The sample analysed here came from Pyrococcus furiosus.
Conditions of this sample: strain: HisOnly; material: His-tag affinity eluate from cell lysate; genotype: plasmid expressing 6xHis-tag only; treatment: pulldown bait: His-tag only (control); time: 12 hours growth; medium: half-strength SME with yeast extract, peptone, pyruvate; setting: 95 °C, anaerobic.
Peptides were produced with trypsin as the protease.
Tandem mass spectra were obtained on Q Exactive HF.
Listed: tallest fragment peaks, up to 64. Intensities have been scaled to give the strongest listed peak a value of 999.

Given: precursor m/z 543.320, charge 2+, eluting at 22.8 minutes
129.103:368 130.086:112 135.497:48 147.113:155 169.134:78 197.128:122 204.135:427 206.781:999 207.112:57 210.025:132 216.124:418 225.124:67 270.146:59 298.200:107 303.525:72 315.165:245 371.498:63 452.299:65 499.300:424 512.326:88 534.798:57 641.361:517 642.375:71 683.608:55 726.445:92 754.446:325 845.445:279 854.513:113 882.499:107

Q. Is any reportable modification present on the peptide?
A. No modifications to list.

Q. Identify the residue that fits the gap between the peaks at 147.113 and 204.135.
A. The spacing of 57.022 matches glycine (G), whose residue mass is 57.021.

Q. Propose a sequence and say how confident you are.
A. RILEELQGK
Posterior probability: 99%

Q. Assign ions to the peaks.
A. 641.361 (b5), 204.135 (y2), 129.103 (y1-H2O), 754.446 (b6), 315.165 (y3-NH3), 147.113 (y1), 854.513 (a7), 130.086 (y1-NH3), 882.499 (b7), 512.326 (b4), 534.798 (p-NH3++)

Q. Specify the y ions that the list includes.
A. y1 and y2.

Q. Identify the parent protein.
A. DUF655 domain-containing protein (PFDSM3638_09365, A0A5C0XXH2), residues 182 to 190.

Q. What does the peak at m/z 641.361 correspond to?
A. The signal at m/z 641.361 is annotated b5: the first 5 residues (RILEE), charge 1+.

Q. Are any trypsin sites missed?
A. 1 left uncut: after R1.